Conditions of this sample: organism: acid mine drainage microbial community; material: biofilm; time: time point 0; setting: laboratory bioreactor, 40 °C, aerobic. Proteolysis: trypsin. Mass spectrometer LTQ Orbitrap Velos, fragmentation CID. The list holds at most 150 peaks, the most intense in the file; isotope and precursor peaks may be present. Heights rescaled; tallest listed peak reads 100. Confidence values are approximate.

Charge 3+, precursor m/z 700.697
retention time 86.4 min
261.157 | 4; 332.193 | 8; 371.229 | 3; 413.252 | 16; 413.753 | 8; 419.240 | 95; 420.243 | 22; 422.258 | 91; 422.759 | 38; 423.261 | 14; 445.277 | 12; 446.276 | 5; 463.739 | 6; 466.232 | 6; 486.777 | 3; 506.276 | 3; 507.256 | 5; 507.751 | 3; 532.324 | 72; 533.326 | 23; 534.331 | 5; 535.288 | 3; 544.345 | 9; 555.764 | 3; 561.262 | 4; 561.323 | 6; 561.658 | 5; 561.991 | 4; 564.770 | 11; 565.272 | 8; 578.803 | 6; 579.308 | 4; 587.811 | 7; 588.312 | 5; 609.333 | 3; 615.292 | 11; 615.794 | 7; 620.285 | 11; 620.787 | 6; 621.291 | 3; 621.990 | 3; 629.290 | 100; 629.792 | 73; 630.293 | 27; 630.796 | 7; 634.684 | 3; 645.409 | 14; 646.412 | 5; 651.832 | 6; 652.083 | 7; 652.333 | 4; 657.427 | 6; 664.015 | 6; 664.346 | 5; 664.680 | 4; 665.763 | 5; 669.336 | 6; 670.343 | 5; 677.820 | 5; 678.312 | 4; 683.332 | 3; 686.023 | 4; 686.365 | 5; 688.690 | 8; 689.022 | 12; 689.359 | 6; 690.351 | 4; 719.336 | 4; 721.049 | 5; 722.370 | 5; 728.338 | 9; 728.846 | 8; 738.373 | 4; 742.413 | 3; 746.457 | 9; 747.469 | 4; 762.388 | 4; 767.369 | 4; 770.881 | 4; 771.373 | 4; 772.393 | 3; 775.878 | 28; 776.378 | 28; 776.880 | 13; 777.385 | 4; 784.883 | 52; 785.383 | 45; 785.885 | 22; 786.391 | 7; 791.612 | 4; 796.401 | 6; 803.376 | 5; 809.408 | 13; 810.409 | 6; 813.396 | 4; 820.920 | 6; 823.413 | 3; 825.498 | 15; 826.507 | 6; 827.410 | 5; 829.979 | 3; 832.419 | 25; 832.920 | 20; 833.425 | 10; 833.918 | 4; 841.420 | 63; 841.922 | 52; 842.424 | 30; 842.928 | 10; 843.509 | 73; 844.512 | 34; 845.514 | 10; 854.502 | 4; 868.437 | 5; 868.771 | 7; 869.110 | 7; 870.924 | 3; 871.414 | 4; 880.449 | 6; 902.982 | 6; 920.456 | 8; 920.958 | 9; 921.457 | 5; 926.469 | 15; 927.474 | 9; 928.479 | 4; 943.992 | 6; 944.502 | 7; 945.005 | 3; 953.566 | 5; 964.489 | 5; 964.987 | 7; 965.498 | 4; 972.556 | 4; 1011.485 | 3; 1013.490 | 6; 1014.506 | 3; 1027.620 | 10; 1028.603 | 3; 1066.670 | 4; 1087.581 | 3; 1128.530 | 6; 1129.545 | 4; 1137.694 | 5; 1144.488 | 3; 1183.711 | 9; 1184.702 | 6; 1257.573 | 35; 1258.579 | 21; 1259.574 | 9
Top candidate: AFHLAESGISDEPTILPFR [firm]
Formula: C96H146N24O29
Calculated mass: 2099.0688 Da
Intensity explained: 76%
Fragment ions:
- 413.25: y7-18^2
- 413.75: y7-18^2+i
- 419.24: y3
- 420.24: y3+i
- 422.26: y7^2
- 422.76: y7^2+i
- 423.26: y7^2+2i
- 463.74: b9^2
- 486.78: y8^2
- 507.26: b10^2
- 532.32: y4
- 533.33: y4+i
- 534.33: y4+2i
- 535.29: y9-18^2
- 555.76: b11-18^2
- 564.77: b11^2
- 565.27: b11^2+i
- 578.80: y10-18^2
- 579.31: y10-18^2+i
- 587.81: y10^2
- 588.31: y10^2+i
- 620.29: b12-18^2
- 620.79: b12-18^2+i
- 621.29: b12-18^2+2i
- 629.29: b12^2
- 629.79: b12^2+i
- 630.29: b12^2+2i
- 630.80: b12^2+3i
- 645.41: y5
- 646.41: y5+i
- 669.34: b6
- 670.34: b6+i
- 677.82: b13^2
- 719.34: b14-18^2
- 728.34: b14^2
- 746.46: y6
- 775.88: b15-18^2
- 776.38: b15-18^2+i
- 776.88: b15-18^2+2i
- 777.39: b15-18^2+3i
- 784.88: b15^2
- 785.38: b15^2+i
- 785.89: b15^2+2i
- 786.39: b15^2+3i
- 813.40: b8
- 825.50: y7-18
- 826.51: y7-18+i
- 832.42: b16-18^2
- 832.92: b16-18^2+i
- 833.43: b16-18^2+2i
- 841.42: b16^2
- 841.92: b16^2+i
- 842.42: b16^2+2i
- 842.93: b16^2+3i
- 843.51: y7
- 844.51: y7+i
- 845.51: y7+2i
- 926.47: b9
- 927.47: b9+i
- 928.48: b9+2i
- 972.56: y8
- 1087.58: y9
- 1128.53: b11
- 1257.57: b12
- 1258.58: b12+i
- 1259.57: b12+2i